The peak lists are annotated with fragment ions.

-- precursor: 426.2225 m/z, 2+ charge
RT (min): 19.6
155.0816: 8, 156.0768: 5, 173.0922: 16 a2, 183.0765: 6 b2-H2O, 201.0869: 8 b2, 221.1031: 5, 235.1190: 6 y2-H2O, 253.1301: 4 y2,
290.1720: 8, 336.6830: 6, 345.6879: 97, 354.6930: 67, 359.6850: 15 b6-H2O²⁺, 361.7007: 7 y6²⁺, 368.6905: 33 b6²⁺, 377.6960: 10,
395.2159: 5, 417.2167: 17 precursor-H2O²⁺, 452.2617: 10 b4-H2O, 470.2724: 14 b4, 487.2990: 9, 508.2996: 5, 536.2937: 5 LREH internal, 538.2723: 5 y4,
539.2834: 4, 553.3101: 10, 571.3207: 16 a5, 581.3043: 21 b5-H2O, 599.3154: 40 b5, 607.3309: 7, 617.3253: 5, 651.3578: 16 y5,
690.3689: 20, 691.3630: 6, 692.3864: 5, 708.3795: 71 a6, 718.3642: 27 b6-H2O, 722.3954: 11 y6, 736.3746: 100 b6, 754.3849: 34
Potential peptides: {"EALREHP": "99%"}
Modifications: none; Molecular formula: C36H58N12O12; Backbone bonds with an ion: 6 of 6; Cleavage: one end was not made by the enzyme

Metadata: Peptides were generated by digestion with Asp-N. Mass spectrometer Orbitrap Exploris 480, fragmentation HCD.